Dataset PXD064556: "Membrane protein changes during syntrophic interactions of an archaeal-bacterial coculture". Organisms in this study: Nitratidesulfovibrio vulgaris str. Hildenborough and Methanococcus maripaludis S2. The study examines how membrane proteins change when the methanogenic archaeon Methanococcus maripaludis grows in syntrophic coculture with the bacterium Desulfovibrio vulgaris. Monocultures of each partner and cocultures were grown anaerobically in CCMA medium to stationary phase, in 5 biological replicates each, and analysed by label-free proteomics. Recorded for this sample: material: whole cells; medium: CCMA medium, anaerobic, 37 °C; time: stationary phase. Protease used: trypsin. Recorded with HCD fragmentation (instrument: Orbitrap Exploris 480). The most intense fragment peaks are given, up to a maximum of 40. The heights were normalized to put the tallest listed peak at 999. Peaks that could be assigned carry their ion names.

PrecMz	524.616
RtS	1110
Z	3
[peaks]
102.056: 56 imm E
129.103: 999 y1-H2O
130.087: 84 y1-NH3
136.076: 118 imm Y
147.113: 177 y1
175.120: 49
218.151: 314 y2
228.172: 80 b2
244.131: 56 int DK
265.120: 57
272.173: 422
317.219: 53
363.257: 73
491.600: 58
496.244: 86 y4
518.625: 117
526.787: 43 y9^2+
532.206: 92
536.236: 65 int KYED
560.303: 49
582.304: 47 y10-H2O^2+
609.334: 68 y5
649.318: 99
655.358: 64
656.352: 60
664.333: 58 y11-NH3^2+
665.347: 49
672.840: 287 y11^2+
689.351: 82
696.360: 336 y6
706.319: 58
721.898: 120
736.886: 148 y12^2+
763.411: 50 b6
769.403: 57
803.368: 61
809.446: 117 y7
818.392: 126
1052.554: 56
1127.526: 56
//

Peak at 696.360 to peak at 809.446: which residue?
The gap equals 113.086 and corresponds to leucine or isoleucine (L/I), which has a residue mass of 113.084.

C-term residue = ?
Lysine (K)

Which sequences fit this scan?
1) VKYEDKISLYDAK - 99%
Further peaks fit a co-eluting peptide: KHFIENPGDFDPR [z=3] - y1 175.120, y2 272.173, b5 655.358, y6 706.319, b6 769.403, y7 803.368